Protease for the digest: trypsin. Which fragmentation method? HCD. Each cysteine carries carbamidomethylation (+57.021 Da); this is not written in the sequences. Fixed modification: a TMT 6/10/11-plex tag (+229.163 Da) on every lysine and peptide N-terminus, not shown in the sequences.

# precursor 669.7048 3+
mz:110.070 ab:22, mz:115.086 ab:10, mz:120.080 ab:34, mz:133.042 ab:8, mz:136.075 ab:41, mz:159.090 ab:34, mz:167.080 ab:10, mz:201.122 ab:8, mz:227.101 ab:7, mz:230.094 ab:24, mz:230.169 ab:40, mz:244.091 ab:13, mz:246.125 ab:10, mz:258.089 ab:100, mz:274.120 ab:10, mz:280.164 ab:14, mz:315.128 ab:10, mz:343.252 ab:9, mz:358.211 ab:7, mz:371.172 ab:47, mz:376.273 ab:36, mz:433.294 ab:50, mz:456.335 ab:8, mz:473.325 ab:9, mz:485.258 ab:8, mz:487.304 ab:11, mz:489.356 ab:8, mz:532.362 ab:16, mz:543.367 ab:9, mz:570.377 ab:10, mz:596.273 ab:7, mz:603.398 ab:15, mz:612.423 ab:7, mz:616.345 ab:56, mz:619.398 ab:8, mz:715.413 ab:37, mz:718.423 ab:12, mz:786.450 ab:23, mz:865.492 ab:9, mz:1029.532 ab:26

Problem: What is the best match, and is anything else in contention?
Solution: SAVEVAQDIFDAVGK (confidence 0.99)

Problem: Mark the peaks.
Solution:
  616.345 b4
  433.294 y2
  230.169 whole tag
  715.413 b5
  376.273 y1
  120.080 imm. F
  1029.532 b8
  786.450 b6
  532.362 y3
  603.398 y4
  718.423 y5
  487.304 b3
  315.128 internal AQD
  865.492 y6

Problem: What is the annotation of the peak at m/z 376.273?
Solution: The ion observed at m/z 376.273 is y1. It represents the last residue (K), charge 1+.

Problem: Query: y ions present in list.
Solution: y1, y2, y3, y4, y5 and y6.

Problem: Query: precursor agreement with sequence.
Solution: Calculated m/z 669.7103 implies an error of -8.2 ppm.

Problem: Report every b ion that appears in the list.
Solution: b3, b4, b5, b6 and b8.